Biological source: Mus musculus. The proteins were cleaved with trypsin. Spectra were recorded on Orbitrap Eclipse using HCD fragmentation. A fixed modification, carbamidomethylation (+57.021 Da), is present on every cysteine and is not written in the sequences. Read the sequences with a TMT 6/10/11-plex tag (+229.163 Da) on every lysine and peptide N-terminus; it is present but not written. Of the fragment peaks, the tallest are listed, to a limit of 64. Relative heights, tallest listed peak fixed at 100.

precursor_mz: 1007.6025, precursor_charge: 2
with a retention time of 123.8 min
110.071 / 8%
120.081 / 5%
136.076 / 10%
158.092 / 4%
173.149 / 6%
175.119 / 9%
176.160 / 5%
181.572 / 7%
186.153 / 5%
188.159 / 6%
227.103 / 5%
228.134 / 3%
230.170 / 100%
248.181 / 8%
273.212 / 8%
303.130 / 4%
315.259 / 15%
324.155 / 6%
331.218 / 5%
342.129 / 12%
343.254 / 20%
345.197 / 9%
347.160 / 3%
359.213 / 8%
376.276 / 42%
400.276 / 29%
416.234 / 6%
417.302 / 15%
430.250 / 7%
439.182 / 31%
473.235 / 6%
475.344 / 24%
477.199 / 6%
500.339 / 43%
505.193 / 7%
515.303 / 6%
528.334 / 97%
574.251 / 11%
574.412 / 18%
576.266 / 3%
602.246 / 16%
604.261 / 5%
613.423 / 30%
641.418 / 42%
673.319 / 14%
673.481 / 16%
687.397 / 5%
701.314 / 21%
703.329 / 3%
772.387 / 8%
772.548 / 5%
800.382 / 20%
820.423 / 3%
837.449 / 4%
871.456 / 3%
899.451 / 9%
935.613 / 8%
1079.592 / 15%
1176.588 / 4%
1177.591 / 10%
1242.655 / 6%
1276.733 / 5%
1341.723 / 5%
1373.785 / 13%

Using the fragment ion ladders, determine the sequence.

Precursor neutral mass is 2013.190 Da (m/z 1007.6025, charge state 2+).

y ions, from the C-terminus, starting at water plus a proton (19.018):
y1 376.276: +357.258 = K(+229.16)
y2 475.344: +99.068 = V
y3 574.412: +99.068 = V
y4 673.481: +99.069 = V
y5 772.548: +99.067 = V
y6 935.613: +163.065 = Y
y? 1276.733: +341.120 = residues left unassigned
y? 1373.785: +97.052 = P
End of the y ladder to MH+: 640.41 = residues left unassigned

b series, read from the N-terminus, beginning at a proton (1.007):
b1 343.254: +342.247 = L/I with the terminal +229.16
b2 400.276: +57.022 = G
b3 528.334: +128.058 = Q
b4 641.418: +113.084 = L/I
b? 1079.592: +438.174 = residues left unassigned
b? 1242.655: +163.063 = Y
b? 1341.723: +99.068 = V

Putting the steps together: LGQLP<gap 341.120>YVVVVK. This is not a full sequence. L = Leu or Ile.

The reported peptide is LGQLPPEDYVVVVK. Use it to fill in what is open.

341.120 = PED (calculated 341.122)
The whole peptide comes to 2013.192 Da, against 2013.190 measured.

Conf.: 99%
Fragment assignments:
m/z 136.08: imm(Y)
m/z 227.10: int(PE)
m/z 230.17: cleaved tag
m/z 315.26: a1
m/z 324.16: int(PPE)
m/z 342.13: int(PED)
m/z 343.25: b1
m/z 376.28: y1
m/z 400.28: b2
m/z 439.18: int(PPED)
m/z 475.34: y2
m/z 500.34: a3
m/z 505.19: int(PEDY)
m/z 528.33: b3
m/z 574.41: y3
m/z 602.25: int(PPEDY)
m/z 604.26: int(PEDYV)
m/z 613.42: a4
m/z 641.42: b4
m/z 673.48: y4
m/z 687.40: y10++
m/z 701.31: int(PPEDYV)
m/z 703.33: int(PEDYVV)
m/z 772.55: y5
m/z 935.61: y6
m/z 1079.59: b8
m/z 1242.66: b9
m/z 1276.73: y9
m/z 1341.72: b10
m/z 1373.79: y10